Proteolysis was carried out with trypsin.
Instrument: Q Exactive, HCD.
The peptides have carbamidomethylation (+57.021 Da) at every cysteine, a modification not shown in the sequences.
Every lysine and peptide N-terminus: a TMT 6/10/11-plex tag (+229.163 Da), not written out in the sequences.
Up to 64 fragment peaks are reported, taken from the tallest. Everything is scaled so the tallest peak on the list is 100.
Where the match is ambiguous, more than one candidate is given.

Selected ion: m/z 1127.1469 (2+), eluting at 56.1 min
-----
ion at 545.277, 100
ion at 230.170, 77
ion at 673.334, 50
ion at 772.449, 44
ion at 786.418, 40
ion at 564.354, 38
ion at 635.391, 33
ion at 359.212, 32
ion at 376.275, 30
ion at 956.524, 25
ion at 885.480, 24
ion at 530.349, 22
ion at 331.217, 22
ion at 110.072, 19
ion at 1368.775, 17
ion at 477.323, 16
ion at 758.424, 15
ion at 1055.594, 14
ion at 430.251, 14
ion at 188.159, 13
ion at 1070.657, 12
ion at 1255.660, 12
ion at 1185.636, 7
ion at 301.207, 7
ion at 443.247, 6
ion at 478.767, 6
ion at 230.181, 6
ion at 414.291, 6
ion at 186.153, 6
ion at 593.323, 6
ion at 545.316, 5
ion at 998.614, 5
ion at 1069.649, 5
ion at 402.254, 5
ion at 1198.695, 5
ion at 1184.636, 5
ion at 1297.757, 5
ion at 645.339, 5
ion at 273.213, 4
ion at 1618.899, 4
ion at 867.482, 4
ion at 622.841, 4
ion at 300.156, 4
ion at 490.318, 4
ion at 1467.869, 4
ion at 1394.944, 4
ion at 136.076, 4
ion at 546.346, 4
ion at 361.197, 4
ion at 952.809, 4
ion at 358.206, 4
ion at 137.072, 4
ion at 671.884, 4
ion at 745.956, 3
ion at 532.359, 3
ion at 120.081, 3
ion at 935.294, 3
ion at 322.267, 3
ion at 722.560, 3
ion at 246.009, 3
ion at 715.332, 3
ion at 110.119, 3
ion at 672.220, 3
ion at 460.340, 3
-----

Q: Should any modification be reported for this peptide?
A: Modifications to report: none.

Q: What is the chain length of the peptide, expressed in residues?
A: The peptide is 17 residues long.

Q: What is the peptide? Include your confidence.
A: EADQLVAVEALIHASTK
How sure: 99%
Runners-up: none in contention

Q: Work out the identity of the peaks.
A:
110.072	Imm-H
230.170	whole tag
300.156	internal-AVE
331.217	a1
359.212	b1
376.275	y1
402.254	a2
430.251	b2
477.323	y2
545.277	b3
546.346	y3-18
564.354	y3
635.391	y4
645.339	a4
673.334	b4
758.424	a5
772.449	y5
786.418	b5
867.482	b6-18
885.480	b6
956.524	b7
998.614	y7
1055.594	b8
1069.649	y8
1184.636	b9
1185.636	b9+i
1198.695	y9
1255.660	b10
1297.757	y10
1467.869	y12
1618.899	b13

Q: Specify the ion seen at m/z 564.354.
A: m/z 564.354: y3, the last 3 residues (STK), charge 1+.

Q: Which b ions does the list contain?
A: b1, b2, b3, b4, b5, b6, b7, b8, b9, b10 and b13.

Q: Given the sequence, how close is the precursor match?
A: By calculation the m/z is 1127.1464, which means an error of +0.5 ppm.